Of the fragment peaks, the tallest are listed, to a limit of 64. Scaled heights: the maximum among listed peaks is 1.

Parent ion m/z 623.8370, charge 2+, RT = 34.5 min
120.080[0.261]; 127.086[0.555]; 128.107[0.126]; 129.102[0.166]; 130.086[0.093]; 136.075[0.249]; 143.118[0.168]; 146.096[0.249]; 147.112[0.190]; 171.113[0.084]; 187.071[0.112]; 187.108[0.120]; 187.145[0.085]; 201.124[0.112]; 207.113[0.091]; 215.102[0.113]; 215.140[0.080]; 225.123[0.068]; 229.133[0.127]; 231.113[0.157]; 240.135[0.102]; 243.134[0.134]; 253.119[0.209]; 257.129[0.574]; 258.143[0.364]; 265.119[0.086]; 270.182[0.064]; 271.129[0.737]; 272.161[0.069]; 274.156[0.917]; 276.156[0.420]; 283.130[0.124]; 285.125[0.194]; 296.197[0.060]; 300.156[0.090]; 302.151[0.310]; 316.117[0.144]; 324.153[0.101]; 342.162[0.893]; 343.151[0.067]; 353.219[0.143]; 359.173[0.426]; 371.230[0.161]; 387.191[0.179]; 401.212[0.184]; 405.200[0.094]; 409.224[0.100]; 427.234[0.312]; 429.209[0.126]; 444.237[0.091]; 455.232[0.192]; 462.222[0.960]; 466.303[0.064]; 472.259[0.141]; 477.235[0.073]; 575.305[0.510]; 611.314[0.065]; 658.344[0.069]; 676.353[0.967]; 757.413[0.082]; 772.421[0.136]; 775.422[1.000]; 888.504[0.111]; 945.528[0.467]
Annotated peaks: y1 +K at 147.112, y2 +E at 276.156, y3 +E at 405.200, y4 +G at 462.222, y5 +I at 575.305, y6 +T at 676.353, y7 +V at 775.422, y8 +I at 888.504, y9 +G at 945.528, b2 +(+26)-QF at 302.151, b3 +G at 359.173, b4 +I at 472.259, y1-H2O at 129.102, y1-NH3 at 130.086, y2-H2O at 258.143, y3-H2O at 387.191, y6-H2O at 658.344, y7-H2O at 757.413, b2-NH3 at 285.125, b4-NH3 at 455.232, a1 at 127.086, a2 at 274.156, internal GI-CO at 143.118, internal GI at 171.113, internal GE at 187.071, internal TI-CO at 187.145, internal VT at 201.124, internal TI at 215.140, internal GIV at 270.182, internal TIG at 272.161, internal IGE at 300.156, internal GEE at 316.117, internal GIVT at 371.230, immonium F at 120.080
Peptide call: (+26)-QFGIVTIGEEK (fairly high, 90%)
Share of listed intensity explained: 63%
Cleavages seen: 9 of 10
Protein match: Neuronal membrane glycoprotein M6-a (Gpm6a, P35802)
Order taken from the database: Q1-F2

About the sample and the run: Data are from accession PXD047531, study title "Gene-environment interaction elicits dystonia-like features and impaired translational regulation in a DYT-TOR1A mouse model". Sample organism: Mus musculus. Conditions of this sample: material: cerebral cortex; treatment: naive (no nerve injury); fraction: 5. The protein sample was treated with trypsin for digestion. How were the spectra acquired? On Orbitrap Fusion, using HCD.